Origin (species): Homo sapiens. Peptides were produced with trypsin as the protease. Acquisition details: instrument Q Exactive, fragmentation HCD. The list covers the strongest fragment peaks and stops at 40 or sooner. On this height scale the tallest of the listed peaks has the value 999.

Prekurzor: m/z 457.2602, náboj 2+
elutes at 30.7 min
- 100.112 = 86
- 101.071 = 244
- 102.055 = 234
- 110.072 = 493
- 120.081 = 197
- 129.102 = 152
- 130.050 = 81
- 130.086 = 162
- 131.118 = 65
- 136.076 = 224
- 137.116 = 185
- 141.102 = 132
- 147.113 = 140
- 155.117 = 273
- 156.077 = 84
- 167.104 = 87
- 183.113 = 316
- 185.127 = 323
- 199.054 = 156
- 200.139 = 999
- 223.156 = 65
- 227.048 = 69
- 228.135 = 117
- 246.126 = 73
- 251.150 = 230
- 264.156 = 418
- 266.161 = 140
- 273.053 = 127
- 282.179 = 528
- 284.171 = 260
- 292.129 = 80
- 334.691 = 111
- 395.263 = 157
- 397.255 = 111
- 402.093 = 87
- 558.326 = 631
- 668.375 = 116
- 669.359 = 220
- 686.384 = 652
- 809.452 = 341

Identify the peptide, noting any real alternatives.
NLQYLPR[Label:13C(6)15N(4)] - near certain, 99%

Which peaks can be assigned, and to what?
Imm-Q	101.07
Imm-Y	136.08
y1	185.13
a2	200.14
b2	228.14
y2	282.18
internal QY	292.13
y3	395.26
y4	558.33
y5-NH3	669.36
y5	686.38

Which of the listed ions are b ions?
b2.

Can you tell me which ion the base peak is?
The ion at m/z 200.139 is a2, corresponding to the first 2 residues (NL), charge 1+, minus CO.